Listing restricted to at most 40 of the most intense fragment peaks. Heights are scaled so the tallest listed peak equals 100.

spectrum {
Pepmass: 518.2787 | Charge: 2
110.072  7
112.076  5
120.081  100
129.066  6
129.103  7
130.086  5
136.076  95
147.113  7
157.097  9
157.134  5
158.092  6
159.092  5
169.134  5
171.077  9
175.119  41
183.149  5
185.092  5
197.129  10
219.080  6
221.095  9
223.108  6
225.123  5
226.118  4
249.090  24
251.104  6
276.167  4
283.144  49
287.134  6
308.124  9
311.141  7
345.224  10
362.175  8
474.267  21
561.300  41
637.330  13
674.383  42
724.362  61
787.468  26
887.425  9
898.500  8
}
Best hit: M(+15.99)TLLSEVAR [confident, 99%]
Molecular formula: C43H78N12O15S
Matched intensity: 33%
Cleavages seen: 6 of 8
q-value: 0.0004
Order not shown by the fragments: M1-T2, V7-A8
Fragment annotation: 175.119 = y1; 345.224 = y3; 474.267 = y4; 561.300 = y5; 674.383 = y6; 787.468 = y7; 249.090 = b2; 362.175 = b3; 158.092 = y1-NH3; 185.092 = b2-CH4SO; 221.095 = a2

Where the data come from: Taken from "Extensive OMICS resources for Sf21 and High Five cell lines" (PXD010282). The study covers Spodoptera frugiperda and Trichoplusia ni. Digestion of the proteins employed trypsin. Fragment peaks have been charge-reduced to 1+ wherever their charge could be determined.